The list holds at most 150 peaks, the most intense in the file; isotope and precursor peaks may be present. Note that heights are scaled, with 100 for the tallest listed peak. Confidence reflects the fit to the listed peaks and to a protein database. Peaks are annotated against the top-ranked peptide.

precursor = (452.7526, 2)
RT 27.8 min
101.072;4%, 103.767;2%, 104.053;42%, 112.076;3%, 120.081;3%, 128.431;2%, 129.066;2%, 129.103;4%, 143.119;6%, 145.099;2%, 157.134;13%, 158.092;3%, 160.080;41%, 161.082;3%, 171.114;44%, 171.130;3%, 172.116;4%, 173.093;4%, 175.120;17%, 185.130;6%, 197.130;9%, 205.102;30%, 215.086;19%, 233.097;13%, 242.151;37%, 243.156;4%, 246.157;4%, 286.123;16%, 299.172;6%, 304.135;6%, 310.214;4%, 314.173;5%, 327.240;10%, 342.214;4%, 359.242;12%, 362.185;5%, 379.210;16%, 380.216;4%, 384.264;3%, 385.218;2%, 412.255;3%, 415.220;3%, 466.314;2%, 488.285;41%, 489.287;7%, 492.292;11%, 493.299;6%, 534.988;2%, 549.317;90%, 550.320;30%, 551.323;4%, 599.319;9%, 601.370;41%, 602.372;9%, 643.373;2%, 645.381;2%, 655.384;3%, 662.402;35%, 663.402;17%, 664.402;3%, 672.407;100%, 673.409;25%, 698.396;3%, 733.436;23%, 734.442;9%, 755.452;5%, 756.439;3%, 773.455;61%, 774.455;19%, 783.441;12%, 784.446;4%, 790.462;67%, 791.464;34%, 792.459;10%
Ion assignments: 104.053 imm M, 145.099 internal TA-CO, 157.134 internal AL-CO, 158.092 y1-NH3, 173.093 internal TA, 175.120 y1, 185.130 internal AL, 205.102 a2, 215.086 b2-H2O, 233.097 b2, 246.157 y2, 286.123 b3-H2O, 304.135 b3, 314.173 internal ALE, 342.214 y3-NH3, 359.242 y3, 415.220 internal TALE, 488.285 y4, 489.287 y4 13C, 601.370 y5, 602.372 y5 13C, 655.384 y6-NH3, 672.407 y6, 673.409 y6 13C, 773.455 y7, 774.455 y7 13C
Best hit: MTALEIAR (confidence 0.99)
Modifications: none; Calculated mass: 903.4848 Da; Precursor error: +6.5 ppm; Share of listed intensity explained: 45%; Backbone bonds with an ion: 7 of 7; Protein: Universal stress protein (DEACI_0687, A0A8S0W1W5); Location: 23-30; Taxon: Acididesulfobacillus acetoxydans; Precursor neutral mass: 903.491 Da; Specificity: one end was not made by the enzyme

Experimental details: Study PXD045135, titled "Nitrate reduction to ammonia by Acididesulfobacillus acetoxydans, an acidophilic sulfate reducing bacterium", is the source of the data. Sample organism: Acididesulfobacillus acetoxydans. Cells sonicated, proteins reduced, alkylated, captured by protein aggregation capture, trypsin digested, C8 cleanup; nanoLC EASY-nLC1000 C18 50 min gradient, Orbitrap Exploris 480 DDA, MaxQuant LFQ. Experimental condition: strain: DSM 29876; material: cells; medium: anoxic basal medium with glycerol and yeast extract; time: mid-exponential phase; treatment: nitrate as electron acceptor (20 mM nitrate). Protease used: trypsin. Data were collected with HCD fragmentation on Orbitrap Exploris 480.